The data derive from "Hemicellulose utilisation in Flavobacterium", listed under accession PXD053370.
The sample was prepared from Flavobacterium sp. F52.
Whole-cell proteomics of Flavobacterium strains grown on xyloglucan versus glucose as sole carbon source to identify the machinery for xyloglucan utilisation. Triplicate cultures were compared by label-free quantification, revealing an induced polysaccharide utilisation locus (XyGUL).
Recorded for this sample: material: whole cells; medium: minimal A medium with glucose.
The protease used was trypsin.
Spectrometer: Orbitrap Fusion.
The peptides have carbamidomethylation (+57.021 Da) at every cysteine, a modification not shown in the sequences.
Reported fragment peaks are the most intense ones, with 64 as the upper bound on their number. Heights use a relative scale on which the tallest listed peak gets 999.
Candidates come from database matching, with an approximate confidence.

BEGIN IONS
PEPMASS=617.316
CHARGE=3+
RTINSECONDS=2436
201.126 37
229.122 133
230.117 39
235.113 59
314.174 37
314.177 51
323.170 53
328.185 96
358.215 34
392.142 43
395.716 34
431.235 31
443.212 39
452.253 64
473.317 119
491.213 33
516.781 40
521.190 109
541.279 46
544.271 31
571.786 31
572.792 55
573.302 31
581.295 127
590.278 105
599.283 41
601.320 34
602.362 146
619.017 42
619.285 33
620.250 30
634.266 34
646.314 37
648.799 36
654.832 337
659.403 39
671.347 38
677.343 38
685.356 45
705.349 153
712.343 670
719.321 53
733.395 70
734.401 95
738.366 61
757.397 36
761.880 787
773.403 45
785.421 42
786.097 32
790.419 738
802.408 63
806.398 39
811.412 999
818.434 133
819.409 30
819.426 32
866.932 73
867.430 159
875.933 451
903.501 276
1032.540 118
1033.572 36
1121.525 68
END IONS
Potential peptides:
1. VEVVDFEELGMEAVRK (confidence 99%)
Monoisotopic mass: 1848.9292 Da | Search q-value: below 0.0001 | Observed mass: 1848.926 Da | Residues whose order the peaks leave open: A13-K16
Identified fragments:
ion	m/z
y4	473.317
y5	602.362
y6	733.395
y7	790.419
y7++	395.716
y8	903.501
y8++	452.253
y9	1032.540
y9++	516.781
y10++	581.295
y11++	654.832
y12++	712.343
y13++	761.880
y14++	811.412
y14+++	541.279
y15++	875.933
b2	229.122
b3	328.185
y7-NH3	773.403
y10-NH3++	572.792
y11-NH3++	646.314
y14-H2O++	802.408
y15-H2O++	866.932
y15-NH3++	867.430
b6-H2O	671.347
a2	201.126
int. DFE	392.142
int. EVVD	443.212
int. VDFE	491.213